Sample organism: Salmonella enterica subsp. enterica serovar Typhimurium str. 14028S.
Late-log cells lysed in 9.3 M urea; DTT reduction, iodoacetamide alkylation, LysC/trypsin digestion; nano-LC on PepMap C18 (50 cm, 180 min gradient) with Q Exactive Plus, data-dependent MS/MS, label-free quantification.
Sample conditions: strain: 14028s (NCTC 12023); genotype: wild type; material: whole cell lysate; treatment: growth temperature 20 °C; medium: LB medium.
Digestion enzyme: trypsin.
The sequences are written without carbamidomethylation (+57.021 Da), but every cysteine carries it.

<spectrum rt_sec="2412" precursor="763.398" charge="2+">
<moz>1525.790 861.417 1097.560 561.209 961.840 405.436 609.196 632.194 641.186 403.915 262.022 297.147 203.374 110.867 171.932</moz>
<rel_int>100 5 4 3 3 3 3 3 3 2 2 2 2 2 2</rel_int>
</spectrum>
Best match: AGQSVRFDVHQGPK (0.60); alternatively anything else (0.40)
Fragment matches: 861.417 -> b8, 1097.560 -> b10 +VH, 1525.790 -> p